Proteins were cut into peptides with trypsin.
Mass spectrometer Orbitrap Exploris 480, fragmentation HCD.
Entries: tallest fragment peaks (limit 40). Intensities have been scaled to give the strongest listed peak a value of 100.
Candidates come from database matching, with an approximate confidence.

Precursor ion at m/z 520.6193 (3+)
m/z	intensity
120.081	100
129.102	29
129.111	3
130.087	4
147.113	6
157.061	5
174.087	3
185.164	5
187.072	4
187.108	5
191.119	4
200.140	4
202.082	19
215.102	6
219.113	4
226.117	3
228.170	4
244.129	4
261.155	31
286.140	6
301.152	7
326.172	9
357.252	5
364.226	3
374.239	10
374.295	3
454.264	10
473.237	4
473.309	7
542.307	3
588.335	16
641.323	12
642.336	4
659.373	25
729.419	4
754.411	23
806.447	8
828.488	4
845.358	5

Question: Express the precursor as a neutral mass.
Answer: 1558.836 Da = 3 × (m/z − 1.00728).

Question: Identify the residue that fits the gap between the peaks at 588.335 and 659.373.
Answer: Between the peaks lies a gap of 71.038, matching alanine (A), for which the residue mass is 71.037.

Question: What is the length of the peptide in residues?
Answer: The peptide is 14 residues long.

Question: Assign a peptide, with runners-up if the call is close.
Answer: SNVKPDLFADVINK [almost certain, 99%]

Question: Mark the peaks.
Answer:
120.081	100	F immonium
129.102	29	y1-H2O
129.111	3	?
130.087	4	y1-NH3
147.113	6	y1
157.061	5	?
174.087	3	a2
185.164	5	?
187.072	4	int AD
187.108	5	int DV-CO
191.119	4	int FA-CO
200.140	4	?
202.082	19	b2
215.102	6	int DV
219.113	4	int FA
226.117	3	?
228.170	4	int VK
244.129	4	y2-NH3
261.155	31	y2
286.140	6	int ADV
301.152	7	b3
326.172	9	int PDL
357.252	5	?
364.226	3	?
374.239	10	y3
374.295	3	?
454.264	10	int KPDL
473.237	4	int PDLF
473.309	7	y4
542.307	3	?
588.335	16	y5
641.323	12	b6
642.336	4	?
659.373	25	y6
729.419	4	?
754.411	23	b7
806.447	8	y7
828.488	4	?
845.358	5	?

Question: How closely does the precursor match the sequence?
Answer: With a calculated m/z of 520.6191, the error comes to +0.4 ppm.

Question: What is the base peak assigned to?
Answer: The signal at m/z 120.081 corresponds to F immonium, namely the immonium ion of phenylalanine.

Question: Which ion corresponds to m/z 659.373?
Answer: Ion: y6. m/z: 659.373. Corresponds to the last 6 residues (ADVINK), charge 1+.

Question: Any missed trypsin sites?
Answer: No missed sites.